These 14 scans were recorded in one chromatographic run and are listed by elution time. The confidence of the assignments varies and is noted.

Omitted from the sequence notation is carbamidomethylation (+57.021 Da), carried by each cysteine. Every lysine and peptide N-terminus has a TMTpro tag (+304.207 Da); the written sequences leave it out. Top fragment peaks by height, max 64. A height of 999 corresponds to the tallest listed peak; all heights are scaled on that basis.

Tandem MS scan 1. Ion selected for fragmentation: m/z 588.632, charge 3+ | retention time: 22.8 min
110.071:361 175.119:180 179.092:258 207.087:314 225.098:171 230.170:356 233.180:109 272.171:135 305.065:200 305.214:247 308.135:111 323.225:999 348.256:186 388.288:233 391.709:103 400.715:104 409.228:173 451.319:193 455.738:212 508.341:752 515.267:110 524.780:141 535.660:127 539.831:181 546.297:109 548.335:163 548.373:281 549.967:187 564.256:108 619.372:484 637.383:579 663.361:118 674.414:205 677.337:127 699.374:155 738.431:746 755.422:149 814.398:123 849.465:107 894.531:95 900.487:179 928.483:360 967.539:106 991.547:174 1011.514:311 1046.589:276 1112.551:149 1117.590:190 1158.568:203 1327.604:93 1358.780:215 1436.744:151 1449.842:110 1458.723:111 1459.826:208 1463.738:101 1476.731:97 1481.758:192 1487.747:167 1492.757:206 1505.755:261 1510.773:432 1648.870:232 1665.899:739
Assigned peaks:
immonium H 110.07
whole tag 305.21
b5-H3PO4²⁺ 400.72
y1 451.32
y2 508.34
b7-H3PO4²⁺ 515.27
b7²⁺ 564.26
y3-H2O 619.37
y3 637.38
b4-H3PO4 699.37
y4 738.43
y5-NH3 849.47
b6-H3PO4 928.48
y6 967.54
b8-H3PO4 1158.57
Candidate sequences:
#1 S[+79.9663]HTSTQTEGK | 0.75
#2 SHT[+79.9663]STQTEGK | 0.20
#3 SHTS[+79.9663]TQTEGK | 0.05
The doubt is over which residue is modified.

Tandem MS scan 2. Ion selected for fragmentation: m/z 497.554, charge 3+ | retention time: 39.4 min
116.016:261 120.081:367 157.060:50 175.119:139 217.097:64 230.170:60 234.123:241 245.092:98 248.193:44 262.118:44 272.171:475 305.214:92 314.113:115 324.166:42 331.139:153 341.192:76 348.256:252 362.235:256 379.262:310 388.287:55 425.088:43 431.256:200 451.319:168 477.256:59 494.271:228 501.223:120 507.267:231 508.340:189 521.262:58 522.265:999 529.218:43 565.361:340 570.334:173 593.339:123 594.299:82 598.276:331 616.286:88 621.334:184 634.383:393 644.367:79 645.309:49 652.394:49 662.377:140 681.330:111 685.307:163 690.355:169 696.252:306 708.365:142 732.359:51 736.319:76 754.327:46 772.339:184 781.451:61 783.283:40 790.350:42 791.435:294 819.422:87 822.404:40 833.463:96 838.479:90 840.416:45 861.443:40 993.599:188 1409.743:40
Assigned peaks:
y1 175.12
y2 272.17
whole tag 305.21
y3-H3PO4 341.19
b1 362.24
internal-PCS[+79.9663] 425.09
a2 494.27
y4-H3PO4 501.22
b2 522.27
a3 593.34
y5-H3PO4 598.28
b3 621.33
y6-H3PO4 685.31
b4-H2O 690.36
y5 696.25
b4 708.37
y7-H3PO4 772.34
y6 783.28
Candidate sequences:
#1 GCVSSPCS[+79.9663]PR | 0.99
Monoisotopic mass: 1489.6379 Da
Intensity explained: 41%
Stretches of unproven order: P6-S8

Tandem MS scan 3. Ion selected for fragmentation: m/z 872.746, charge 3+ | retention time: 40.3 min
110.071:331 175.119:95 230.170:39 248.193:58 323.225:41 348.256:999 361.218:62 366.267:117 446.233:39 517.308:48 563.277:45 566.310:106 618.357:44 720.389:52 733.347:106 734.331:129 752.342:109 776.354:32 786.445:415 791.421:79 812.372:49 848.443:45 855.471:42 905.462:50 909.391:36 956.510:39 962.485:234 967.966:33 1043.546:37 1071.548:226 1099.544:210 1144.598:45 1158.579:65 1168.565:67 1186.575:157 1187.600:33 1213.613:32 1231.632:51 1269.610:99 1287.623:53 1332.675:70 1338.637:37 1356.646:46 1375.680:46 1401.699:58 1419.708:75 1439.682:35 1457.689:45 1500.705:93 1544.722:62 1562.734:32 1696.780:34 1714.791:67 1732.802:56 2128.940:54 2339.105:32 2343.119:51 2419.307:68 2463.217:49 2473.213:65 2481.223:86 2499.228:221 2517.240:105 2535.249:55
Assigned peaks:
immonium H 110.07
y1 175.12
y4 517.31
b3 566.31
y5 618.36
b5 720.39
y7 786.45
b6 791.42
b7 848.44
y8-H3PO4 855.47
b8 905.46
y9-H3PO4 956.51
b9 962.49
y10-H3PO4 1043.55
a10 1071.55
b10 1099.54
y11-H3PO4 1144.60
a11 1158.58
b11-H2O 1168.57
b11 1186.58
y12-H3PO4 1231.63
b12-H2O 1269.61
b12 1287.62
y13-H3PO4 1332.68
b13-H2O 1356.65
y14-H3PO4 1419.71
b14-H2O 1457.69
b15-H2O 1544.72
b15 1562.73
b17-H3PO4 1732.80
Candidate sequences:
#1 SSSPGAGGGHSTSTSTS[+79.9663]PATTLQR | 0.98
Monoisotopic mass: 2615.2149 Da
Intensity explained: 49%
Stretches of unproven order: S1-S3, P4-G5, S13-S15, T16-S17, P18-A19, T21-Q23

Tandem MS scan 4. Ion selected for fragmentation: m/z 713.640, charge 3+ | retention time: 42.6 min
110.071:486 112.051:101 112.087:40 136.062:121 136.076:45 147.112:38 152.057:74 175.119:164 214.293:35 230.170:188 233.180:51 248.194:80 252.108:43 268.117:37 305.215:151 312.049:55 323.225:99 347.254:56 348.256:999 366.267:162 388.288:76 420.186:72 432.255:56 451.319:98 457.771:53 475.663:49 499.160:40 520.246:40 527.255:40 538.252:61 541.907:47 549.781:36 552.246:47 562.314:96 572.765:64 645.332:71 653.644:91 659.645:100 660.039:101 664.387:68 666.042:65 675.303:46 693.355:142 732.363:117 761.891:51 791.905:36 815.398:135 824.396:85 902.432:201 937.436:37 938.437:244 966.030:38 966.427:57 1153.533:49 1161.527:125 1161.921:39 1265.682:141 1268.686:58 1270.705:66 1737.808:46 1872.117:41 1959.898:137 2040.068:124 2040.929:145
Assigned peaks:
immonium H 110.07
immonium R-NH3 112.09
y1 175.12
whole tag 305.22
y4 432.26
b6²⁺ 538.25
y11-H3PO4²⁺ 552.25
b2 562.31
b7-H2O²⁺ 572.77
y7-H3PO4 645.33
b3 693.36
y8-H3PO4 732.36
b4 824.40
b5 938.44
y10-H3PO4 966.43
Candidate sequences:
#1 EQMMNHSM[+15.9949]SSGS[+79.9663]GSLR | 0.45
#2 EQMMNHSM[+15.9949]SS[+79.9663]GSGSLR | 0.35
#3 EQMMNHS[+79.9663]M[+15.9949]SSGSGSLR | 0.10
#4 EQMMNHSM[+15.9949]S[+79.9663]SGSGSLR | 0.05
The doubt is over which residue is modified.

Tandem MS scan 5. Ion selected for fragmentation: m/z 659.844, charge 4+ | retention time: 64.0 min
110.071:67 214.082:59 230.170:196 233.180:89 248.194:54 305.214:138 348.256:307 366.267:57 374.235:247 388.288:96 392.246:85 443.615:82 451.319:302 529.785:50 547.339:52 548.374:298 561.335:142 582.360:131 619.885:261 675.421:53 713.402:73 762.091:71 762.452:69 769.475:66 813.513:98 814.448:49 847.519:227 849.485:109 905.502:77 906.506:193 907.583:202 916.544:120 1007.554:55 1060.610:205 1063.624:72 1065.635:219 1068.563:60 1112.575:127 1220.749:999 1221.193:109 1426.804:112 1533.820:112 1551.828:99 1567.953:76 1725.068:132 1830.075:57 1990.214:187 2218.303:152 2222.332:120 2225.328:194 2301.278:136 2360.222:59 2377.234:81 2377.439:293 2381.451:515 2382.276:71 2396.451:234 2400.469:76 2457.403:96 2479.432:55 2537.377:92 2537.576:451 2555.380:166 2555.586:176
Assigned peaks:
whole tag 305.21
y1 451.32
y2 582.36
y3 713.40
y4 814.45
b3-H3PO4 907.58
y8 1112.58
b7-H3PO4 1426.80
y12-H3PO4 1533.82
Candidate sequences:
#1 KST[+79.9663]PVRS[+79.9663]PGGSTMMK | 0.70
#2 KS[+79.9663]TPVRS[+79.9663]PGGSTMMK | 0.20
The doubt is over which residue is modified.

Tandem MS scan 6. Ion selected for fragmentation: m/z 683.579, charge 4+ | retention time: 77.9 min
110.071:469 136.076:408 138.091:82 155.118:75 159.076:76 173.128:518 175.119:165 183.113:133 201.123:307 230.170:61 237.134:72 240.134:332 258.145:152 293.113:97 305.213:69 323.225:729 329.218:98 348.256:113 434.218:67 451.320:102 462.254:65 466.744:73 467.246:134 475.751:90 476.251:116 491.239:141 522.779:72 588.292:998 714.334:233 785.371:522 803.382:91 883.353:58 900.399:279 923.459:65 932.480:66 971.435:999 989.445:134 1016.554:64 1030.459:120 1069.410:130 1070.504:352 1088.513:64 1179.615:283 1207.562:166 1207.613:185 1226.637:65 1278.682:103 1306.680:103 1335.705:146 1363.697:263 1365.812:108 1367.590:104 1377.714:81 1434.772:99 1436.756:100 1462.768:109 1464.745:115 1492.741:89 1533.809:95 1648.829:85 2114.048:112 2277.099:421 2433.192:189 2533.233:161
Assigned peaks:
immonium H 110.07
immonium Y 136.08
internal-TG 159.08
internal-LS-CO 173.13
y1 175.12
internal-LS-H2O 183.11
internal-LS 201.12
internal-HV 237.13
internal-TGV-H2O 240.13
internal-TGV 258.15
internal-YE 293.11
whole tag 305.21
y3 434.22
y4 491.24
y5 588.29
y7-H3PO4 714.33
y8-H3PO4 785.37
y8 883.35
y9-H3PO4 900.40
y10-H3PO4 971.44
y10 1069.41
y11-H3PO4 1070.50
y12-H3PO4 1207.56
y13-H3PO4 1367.59
Candidate sequences:
#1 VTGVYELSLCHVADAGS[+79.9663]PGMQR | 0.99
Monoisotopic mass: 2730.2831 Da
Intensity explained: 56%
Stretches of unproven order: V1-V12, A13-D14, A15-S17, M20-Q21

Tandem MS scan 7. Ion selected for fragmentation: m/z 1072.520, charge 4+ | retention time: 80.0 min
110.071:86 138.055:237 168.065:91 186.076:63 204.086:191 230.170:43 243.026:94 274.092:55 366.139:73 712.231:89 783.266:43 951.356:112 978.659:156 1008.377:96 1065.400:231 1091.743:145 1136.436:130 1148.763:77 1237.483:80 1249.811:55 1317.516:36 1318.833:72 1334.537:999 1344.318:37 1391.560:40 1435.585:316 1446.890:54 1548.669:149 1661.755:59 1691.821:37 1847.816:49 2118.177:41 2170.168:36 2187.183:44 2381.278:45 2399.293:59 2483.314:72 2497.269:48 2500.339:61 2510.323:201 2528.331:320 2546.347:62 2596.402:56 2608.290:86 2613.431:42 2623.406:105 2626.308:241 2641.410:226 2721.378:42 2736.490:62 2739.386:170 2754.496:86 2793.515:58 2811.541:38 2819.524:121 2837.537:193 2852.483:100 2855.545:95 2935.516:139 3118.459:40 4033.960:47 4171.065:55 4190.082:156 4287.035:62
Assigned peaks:
immonium H 110.07
y5 712.23
y6 783.27
y8 951.36
b3 978.66
y9 1008.38
y10 1065.40
b4 1091.74
y11 1136.44
b5 1148.76
y12 1237.48
b6 1249.81
y13-NH3 1317.52
b7-H3PO4 1318.83
y13 1334.54
y14 1435.59
b8-H3PO4 1446.89
y15 1548.67
y16 1661.76
y18 1847.82
b15-H3PO4 2118.18
b18-H3PO4 2399.29
b18 2497.27
b19-H3PO4 2528.33
b19-H2O 2608.29
b19 2626.31
b20-H3PO4 2641.41
b20-H2O 2721.38
b20 2739.39
b21-H3PO4 2754.50
b21 2852.48
b22-H3PO4 2855.55
b22-H2O 2935.52
precursor 4287.04
Candidate sequences:
#1 KLQLGTS[+79.9663]QEGQGQTASHGELLTPTAGGPAAGCCCR | 0.85
#2 KLQLGTSQEGQGQT[+79.9663]ASHGELLTPTAGGPAAGCCCR | 0.10
#3 KLQLGTSQEGQGQTAS[+79.9663]HGELLTPTAGGPAAGCCCR | 0.05
The doubt is over which residue is modified.
Monoisotopic mass: 4286.0529 Da
Intensity explained: 66%
Stretches of unproven order: K1-Q3, S7-H17, P28-A29, G31-R35

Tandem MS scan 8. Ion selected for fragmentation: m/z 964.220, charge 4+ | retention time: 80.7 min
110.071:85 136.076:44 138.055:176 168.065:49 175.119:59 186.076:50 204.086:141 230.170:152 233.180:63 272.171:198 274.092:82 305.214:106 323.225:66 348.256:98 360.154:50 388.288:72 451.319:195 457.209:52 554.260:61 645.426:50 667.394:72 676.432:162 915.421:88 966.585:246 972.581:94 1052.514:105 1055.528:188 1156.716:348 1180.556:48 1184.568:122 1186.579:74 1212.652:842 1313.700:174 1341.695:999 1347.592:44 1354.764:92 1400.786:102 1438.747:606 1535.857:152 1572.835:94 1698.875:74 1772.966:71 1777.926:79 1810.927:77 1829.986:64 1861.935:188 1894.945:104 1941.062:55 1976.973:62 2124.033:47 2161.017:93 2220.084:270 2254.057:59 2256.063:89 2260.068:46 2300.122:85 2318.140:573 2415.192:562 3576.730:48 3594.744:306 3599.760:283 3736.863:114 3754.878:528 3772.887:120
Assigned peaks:
immonium Y 136.08
whole tag 305.21
internal-PFD 360.15
y1 451.32
internal-PPFD 457.21
internal-PPPFD 554.26
y3 667.39
b3 966.59
y5 1156.72
b5 1212.65
a6 1313.70
b6 1341.70
y7 1400.79
b7 1438.75
y9 1572.84
y11-H3PO4 1698.88
y12-H3PO4 1861.94
b11 1894.95
y13-H3PO4 1976.97
y14-H3PO4 2124.03
y16-H3PO4 2318.14
y17-H3PO4 2415.19
Candidate sequences:
#1 KNDMDEPPPFDYGS[+79.9663]GDEDGKSEK | 0.99
Monoisotopic mass: 3852.8548 Da
Intensity explained: 53%
Stretches of unproven order: K1-D3, M4-D5, P8-D11, Y12-S14, G15-D16, E17-D18, G19-K20, S21-E22

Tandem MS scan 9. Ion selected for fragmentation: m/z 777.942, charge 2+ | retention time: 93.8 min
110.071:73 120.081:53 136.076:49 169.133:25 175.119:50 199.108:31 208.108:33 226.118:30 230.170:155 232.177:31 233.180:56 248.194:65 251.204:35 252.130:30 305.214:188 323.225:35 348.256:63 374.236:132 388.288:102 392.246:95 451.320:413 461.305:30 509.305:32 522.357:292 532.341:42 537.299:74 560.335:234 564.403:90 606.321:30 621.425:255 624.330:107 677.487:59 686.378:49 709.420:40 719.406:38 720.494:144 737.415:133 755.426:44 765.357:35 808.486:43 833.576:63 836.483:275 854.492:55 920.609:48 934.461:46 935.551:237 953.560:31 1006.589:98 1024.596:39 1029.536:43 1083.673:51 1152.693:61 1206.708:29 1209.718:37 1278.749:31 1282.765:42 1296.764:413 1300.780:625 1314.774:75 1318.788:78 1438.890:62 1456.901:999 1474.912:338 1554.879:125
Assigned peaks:
immonium Y 136.08
whole tag 305.21
y1 451.32
y2 522.36
b2-H3PO4 537.30
y3 621.43
b3-H3PO4 624.33
y4 720.49
b4-H3PO4 737.42
y5 833.58
b5-H3PO4 836.48
y6 920.61
b5 934.46
b6-H3PO4 935.55
b7-H3PO4 1006.59
y7 1083.67
precursor 1554.88
Candidate sequences:
#1 S[+79.9663]YSLVVAK | 0.98
Monoisotopic mass: 1553.8715 Da
Intensity explained: 35%
Stretches of unproven order: none

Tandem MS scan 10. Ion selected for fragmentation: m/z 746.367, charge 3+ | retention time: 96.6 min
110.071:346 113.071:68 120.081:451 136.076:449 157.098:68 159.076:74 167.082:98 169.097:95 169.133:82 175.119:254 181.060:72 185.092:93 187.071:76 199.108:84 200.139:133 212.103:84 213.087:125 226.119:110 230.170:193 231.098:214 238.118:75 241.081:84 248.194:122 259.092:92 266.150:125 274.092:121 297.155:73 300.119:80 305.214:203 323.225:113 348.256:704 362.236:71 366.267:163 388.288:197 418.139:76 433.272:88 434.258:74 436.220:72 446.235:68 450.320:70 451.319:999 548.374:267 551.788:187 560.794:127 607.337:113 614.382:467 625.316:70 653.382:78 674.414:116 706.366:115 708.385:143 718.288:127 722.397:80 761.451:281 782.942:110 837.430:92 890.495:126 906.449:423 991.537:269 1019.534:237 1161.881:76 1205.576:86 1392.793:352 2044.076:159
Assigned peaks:
immonium F 120.08
immonium Y 136.08
whole tag 305.21
b1 433.27
y1 451.32
y6-H3PO4²⁺ 551.79
b3 607.34
y2 614.38
b4 708.39
y3 761.45
b5 837.43
y4 890.50
b6-H2O 906.45
y5 1019.53
Candidate sequences:
#1 QSSTESIT[+79.9663]EEFYK | 0.55
#2 QSSTES[+79.9663]ITEEFYK | 0.40
The doubt is over which residue is modified.

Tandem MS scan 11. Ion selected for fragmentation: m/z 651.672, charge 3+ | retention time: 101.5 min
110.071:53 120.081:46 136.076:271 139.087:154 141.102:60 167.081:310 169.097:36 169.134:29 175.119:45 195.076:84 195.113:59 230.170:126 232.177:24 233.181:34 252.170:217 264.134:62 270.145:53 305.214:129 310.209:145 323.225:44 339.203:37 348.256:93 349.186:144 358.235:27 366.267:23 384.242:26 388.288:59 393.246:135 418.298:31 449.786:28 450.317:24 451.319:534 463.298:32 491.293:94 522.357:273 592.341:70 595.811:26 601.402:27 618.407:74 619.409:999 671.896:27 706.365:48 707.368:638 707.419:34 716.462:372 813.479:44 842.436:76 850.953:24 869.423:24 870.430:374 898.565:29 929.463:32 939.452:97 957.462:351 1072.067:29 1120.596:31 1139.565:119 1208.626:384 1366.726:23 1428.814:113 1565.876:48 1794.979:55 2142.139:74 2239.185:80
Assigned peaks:
immonium Y 136.08
internal-PA-CO 141.10
internal-PA 169.10
internal-PP 195.11
whole tag 305.21
y3²⁺ 310.21
y5-H3PO4²⁺ 393.25
y6-H3PO4²⁺ 449.79
y1 451.32
a1 463.30
b1 491.29
y2 522.36
b2 592.34
y3-H2O 601.40
y3 619.41
b3 707.37
y4 716.46
a4 842.44
b4 870.43
y6-H3PO4 898.57
a5 929.46
b5-H2O 939.45
b5 957.46
b7-H3PO4 1139.57
Candidate sequences:
#1 WTDYSLS[+79.9663]PPAK | 0.99
Monoisotopic mass: 1951.9942 Da
Intensity explained: 63%
Stretches of unproven order: L6-S7

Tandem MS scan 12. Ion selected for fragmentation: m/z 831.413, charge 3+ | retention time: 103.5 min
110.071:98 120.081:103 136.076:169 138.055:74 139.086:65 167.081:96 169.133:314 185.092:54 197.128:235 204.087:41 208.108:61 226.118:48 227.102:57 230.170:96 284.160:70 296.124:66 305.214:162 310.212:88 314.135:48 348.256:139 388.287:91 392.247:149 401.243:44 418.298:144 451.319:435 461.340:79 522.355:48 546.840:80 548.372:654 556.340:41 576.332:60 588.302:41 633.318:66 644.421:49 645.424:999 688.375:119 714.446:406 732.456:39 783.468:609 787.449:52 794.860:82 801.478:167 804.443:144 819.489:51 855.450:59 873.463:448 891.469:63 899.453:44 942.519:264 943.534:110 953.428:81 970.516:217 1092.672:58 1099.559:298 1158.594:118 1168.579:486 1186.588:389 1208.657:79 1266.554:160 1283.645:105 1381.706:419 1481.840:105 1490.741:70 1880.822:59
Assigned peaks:
internal-PS-H2O 167.08
internal-PV-CO 169.13
internal-PS 185.09
internal-PV 197.13
internal-PE 227.10
internal-SPV 284.16
internal-PES-H2O 296.12
whole tag 305.21
internal-PVL 310.21
internal-PES 314.14
b1 392.25
y5-H3PO4²⁺ 401.24
y1 451.32
y2 548.37
b3 576.33
y3 645.42
y4-H3PO4 714.45
y5-H3PO4 801.48
b5 804.44
b6-H3PO4 873.46
y5 899.45
b6-H2O 953.43
b7-H3PO4 970.52
b8-H3PO4 1099.56
b9-H3PO4 1186.59
y8 1208.66
b9-H2O 1266.55
b10-H3PO4 1283.65
Candidate sequences:
#1 SPSDLS[+79.9663]PESPVLSS[+79.9663]PPK | 0.75
#2 SPSDLS[+79.9663]PESPVLS[+79.9663]SPPK | 0.20
The doubt is over which residue is modified.

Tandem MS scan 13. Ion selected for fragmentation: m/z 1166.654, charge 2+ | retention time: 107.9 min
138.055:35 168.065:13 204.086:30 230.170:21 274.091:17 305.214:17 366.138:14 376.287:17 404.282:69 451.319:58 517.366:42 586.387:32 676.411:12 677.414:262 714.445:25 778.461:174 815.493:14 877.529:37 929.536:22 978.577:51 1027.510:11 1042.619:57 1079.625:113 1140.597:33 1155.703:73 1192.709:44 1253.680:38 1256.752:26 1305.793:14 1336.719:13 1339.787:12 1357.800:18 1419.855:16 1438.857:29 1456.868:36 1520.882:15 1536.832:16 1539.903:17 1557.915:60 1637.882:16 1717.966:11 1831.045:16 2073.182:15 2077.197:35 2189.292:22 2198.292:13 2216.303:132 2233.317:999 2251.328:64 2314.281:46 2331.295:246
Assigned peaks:
whole tag 305.21
a1 376.29
b1 404.28
y1 451.32
b2 517.37
b3-H3PO4 586.39
y3 677.41
b4-H3PO4 714.45
y4 778.46
b5-H3PO4 815.49
y5 877.53
b6-H3PO4 929.54
y6 978.58
b6 1027.51
b7-H3PO4 1042.62
y7 1079.63
b7 1140.60
b8-H3PO4 1155.70
y8 1192.71
b8 1253.68
b9-H3PO4 1256.75
y9 1305.79
b9-H2O 1336.72
b10-H3PO4 1357.80
b11-H3PO4 1456.87
y11 1520.88
b11-H2O 1536.83
b12-H3PO4 1557.92
b12-H2O 1637.88
y13-H3PO4 1717.97
y14-H3PO4 1831.05
Candidate sequences:
#1 VIS[+79.9663]QTNLITTVTPEK | 0.98
Monoisotopic mass: 2331.2948 Da
Intensity explained: 44%
Stretches of unproven order: S3-Q4, T5-N6, P13-E14

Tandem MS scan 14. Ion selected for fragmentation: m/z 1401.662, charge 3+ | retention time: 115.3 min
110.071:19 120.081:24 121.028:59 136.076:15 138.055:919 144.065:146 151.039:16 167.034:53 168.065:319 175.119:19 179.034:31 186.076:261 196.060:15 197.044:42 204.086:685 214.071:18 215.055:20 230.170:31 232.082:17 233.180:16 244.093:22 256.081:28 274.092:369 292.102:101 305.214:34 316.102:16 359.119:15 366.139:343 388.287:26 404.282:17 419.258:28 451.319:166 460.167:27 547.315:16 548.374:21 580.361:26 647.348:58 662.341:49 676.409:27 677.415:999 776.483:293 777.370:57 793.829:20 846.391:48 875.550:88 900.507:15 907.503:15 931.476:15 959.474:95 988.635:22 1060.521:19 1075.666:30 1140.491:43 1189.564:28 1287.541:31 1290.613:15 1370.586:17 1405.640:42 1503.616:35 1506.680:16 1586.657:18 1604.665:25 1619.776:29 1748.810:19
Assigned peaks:
immonium F 120.08
internal-GDA 244.09
whole tag 305.21
internal-QDD 359.12
b1 419.26
y1 451.32
internal-TDQD 460.17
b2 547.32
y2 580.36
b3 662.34
y3 677.42
y4 776.48
b4 777.37
b5-H3PO4 846.39
y5 875.55
b6-H3PO4 959.47
y6 988.64
b7-H3PO4 1060.52
y7 1075.67
b7-H2O 1140.49
b8-H3PO4 1189.56
b8 1287.54
b9-H3PO4 1290.61
b9-H2O 1370.59
b10-H3PO4 1405.64
b10 1503.62
b11-H3PO4 1506.68
b11-H2O 1586.66
b11 1604.67
b12-H3PO4 1619.78
b13-H3PO4 1748.81
Candidate sequences:
#1 NQDDS[+79.9663]LTETDTLEITDQDMFGDASTSLVVPEK | 0.98
Monoisotopic mass: 4201.9635 Da
Intensity explained: 39%
Stretches of unproven order: S5-E8, T9-D10, L12-T25

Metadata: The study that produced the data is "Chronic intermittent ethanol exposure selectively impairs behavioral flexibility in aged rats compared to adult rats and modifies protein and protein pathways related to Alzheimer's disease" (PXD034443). Taxonomy: Rattus norvegicus. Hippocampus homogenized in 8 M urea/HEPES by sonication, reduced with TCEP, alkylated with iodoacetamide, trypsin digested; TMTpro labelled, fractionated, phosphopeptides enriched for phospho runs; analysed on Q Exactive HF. Conditions of this sample: material: hippocampus; time: aged (70 weeks old at start); extract: phosphopeptide enrichment; tmt mix: ethanol gavage and water gavage rats; fraction: 5. Cleaved with trypsin. Measured on Q Exactive HF.